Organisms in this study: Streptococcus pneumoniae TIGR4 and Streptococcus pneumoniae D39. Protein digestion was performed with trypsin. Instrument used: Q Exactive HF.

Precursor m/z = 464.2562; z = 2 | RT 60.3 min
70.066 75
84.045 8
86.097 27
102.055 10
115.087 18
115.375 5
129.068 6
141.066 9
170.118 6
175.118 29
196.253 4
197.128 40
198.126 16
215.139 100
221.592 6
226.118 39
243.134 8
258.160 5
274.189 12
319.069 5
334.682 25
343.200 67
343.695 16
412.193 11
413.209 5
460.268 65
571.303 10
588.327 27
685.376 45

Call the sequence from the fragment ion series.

For precursor m/z 464.2562 and charge 2+: neutral mass 926.498 Da.

y series | from C-terminus | start H2O + H+ (19.018):
y1 175.118: +156.100 = R
y2 274.189: +99.071 = V
y3 460.268: +186.079 = W
y4 588.327: +128.059 = Q
y5 685.376: +97.049 = P
From: last y ion; to: whole peptide (MH+); difference: 242.13 = a gap consistent with E + L/I, or K + N

The steps fix (242.13 Da)PQWVR, where a mass stands for residues that they leave open.

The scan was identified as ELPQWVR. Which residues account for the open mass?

- EL: calculated 242.127, observed 242.13
Calculated mass 926.497 Da; observed 926.498 Da.

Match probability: 0.99
Assigned peaks:
215.14 a2
70.07 immonium P
460.27 y3
685.38 y5
226.12 int PQ
175.12 y1
86.10 immonium L/I
588.33 y4
334.68 y5-NH3++
274.19 y2
102.06 a1
571.30 y4-NH3
84.05 immonium E-H2O
243.13 b2